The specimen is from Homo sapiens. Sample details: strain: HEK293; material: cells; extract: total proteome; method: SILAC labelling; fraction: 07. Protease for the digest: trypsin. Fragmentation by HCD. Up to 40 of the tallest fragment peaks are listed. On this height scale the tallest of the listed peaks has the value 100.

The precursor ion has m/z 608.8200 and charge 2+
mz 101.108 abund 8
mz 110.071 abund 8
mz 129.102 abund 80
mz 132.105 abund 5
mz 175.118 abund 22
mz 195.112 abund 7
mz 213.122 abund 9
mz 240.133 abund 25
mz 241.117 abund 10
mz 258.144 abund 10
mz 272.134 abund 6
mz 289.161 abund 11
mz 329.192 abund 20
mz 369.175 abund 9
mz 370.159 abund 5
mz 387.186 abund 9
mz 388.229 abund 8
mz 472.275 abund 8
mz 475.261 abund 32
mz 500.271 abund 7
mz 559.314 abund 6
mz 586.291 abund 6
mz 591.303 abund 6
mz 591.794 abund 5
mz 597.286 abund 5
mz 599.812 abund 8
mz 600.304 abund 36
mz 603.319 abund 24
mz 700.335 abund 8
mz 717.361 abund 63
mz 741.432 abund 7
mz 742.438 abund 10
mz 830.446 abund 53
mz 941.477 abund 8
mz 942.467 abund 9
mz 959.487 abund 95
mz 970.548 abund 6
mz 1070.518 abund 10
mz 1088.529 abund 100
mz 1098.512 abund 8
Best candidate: KEELNQSVNR
Assignment confidence: 90%
Elemental formula: C49H85N17O19 | Calculated mass: 1215.6208 Da | Precursor mass error: +3.8 ppm | Explained intensity: 77% | From protein: Centriole and centriolar satellite protein OFD1 (OFD1, O75665) | Location: 393-402 | Order taken from the database: none
Labelled peaks:
| m/z | ion |
|---|---|
| 1088.529 | y9 |
| 959.487 | y8 |
| 717.361 | y6 |
| 830.446 | y7 |
| 600.304 | precursor-17^2 |
| 475.261 | y4 |
| 240.133 | b2-18 |
| 603.319 | y5 |
| 175.118 | y1 |
| 289.161 | y2 |
| 258.144 | b2 |
| 1070.518 | y9-18 |
| 241.117 | b2-17 |
| 942.467 | y8-17 |
| 387.186 | b3 |
| 369.175 | b3-18 |
| 599.812 | precursor-18^2 |
| 700.335 | y6-17 |
| 101.108 | a1 |
| 941.477 | y8-18 |
| 472.275 | a4 |
| 388.229 | y3 |
| 500.271 | b4 |
| 272.134 | y2-17 |
| 586.291 | y5-17 |
| 597.286 | b5-17 |
| 370.159 | b3-17 |